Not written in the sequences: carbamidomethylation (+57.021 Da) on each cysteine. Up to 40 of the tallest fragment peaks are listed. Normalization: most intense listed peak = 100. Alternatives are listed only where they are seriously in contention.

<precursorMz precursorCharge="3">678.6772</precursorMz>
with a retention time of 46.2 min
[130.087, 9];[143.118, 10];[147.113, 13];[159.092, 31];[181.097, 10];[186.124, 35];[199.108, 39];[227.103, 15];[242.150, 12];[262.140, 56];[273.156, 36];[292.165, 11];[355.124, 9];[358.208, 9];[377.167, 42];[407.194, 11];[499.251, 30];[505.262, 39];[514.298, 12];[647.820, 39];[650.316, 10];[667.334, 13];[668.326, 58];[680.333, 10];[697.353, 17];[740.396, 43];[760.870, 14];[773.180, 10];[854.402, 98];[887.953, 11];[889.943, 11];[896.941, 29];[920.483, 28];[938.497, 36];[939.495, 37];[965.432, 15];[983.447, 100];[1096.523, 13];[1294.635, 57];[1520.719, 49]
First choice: AGISGKPEPTIEWYKDDK (0.99)
Elemental formula: C92H140N22O30; Theoretical neutral mass: 2033.0106 Da; Precursor error: -0.4 ppm; Bond coverage: 11 of 17; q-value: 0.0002; Neutral mass: 2033.010 Da; Order not fixed by the main ion series: A1-I3, S4-K6, P7-E8, P9-T10
Identified fragments: y1-NH3 at 130.087 | y1 at 147.113 | imm(W) at 159.092 | int(PT-H2O) at 181.097 | int(GK) at 186.124 | int(PT) at 199.108 | int(PE) at 227.103 | b3 at 242.150 | y2 at 262.140 | int(SGK) at 273.156 | int(YK) at 292.165 | y3 at 377.167 | int(YKD) at 407.194 | y4 at 505.262 | b6 at 514.298 | y10++ at 647.820 | y5-H2O at 650.316 | int(PEPTIE) at 667.334 | y5 at 668.326 | b8 at 740.396 | y12++ at 760.870 | y6 at 854.402 | y15++ at 896.941 | b10-H2O at 920.483 | b10 at 938.497 | b10 13C at 939.495 | y7-H2O at 965.432 | y7 at 983.447 | y8 at 1096.523 | y10 at 1294.635 | y12 at 1520.719

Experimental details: The specimen is from Mus musculus. Conditions of this sample: material: soleus muscle fiber sarcoplasm, laser-microdissected; extract: tryptic digest. Enzyme: trypsin. The instrument was Q Exactive.